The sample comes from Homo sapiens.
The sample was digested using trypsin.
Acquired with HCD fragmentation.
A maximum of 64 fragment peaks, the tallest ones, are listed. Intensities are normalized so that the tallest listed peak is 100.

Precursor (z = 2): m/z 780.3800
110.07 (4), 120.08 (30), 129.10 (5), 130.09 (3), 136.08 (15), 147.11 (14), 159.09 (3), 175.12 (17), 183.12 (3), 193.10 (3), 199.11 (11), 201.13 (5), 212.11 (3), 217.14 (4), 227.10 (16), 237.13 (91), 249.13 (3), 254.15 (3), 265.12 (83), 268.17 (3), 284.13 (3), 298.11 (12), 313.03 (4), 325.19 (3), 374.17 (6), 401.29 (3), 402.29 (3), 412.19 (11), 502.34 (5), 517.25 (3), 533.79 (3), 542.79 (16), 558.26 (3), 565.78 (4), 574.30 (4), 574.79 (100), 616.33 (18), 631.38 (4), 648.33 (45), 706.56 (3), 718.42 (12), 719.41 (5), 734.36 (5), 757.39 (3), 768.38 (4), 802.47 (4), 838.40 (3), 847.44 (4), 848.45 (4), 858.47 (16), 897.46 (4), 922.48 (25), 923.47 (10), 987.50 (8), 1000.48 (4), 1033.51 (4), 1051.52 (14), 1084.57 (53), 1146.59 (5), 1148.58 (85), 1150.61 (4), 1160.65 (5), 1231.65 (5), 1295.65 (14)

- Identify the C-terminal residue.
  Arginine, R.

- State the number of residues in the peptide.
  Peptide length = 13 residues.

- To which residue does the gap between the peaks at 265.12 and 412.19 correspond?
  The observed gap, 147.07, agrees with the residue mass of phenylalanine (F), 147.07.

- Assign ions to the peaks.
  175.12: y1 | 401.29: y3 | 502.34: y4 | 718.42: y6 | 922.48: y8 | 1051.52: y9 | 1148.58: y10 | 574.79: y10++ | 1295.65: y11 | 648.33: y11++ | 265.12: b2 | 412.19: b3 | 847.44: y7-H2O | 1033.51: y9-H2O | 1084.57: y10-CH4SO | 542.79: y10-CH4SO++ | 565.78: y10-H2O++ | 1231.65: y11-CH4SO | 616.33: y11-CH4SO++ | 237.13: a2 | 199.11: internal PE-CO | 227.10: internal PE | 284.13: internal PEG | 374.17: internal FPE | 120.08: F immonium | 136.08: Y immonium | 848.45: y7-H2O iso1

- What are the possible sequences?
  TYFPEGM[Oxidation]SETLIR, 99%

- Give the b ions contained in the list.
  b2 and b3.

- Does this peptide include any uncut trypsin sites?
  Zero missed sites.

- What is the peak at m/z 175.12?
  m/z 175.12 is identified as y1, representing the last residue (R), charge 1+.

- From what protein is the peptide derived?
  STE20-related kinase adapter protein beta (STRADB, Q9C0K7), residues 150 to 162.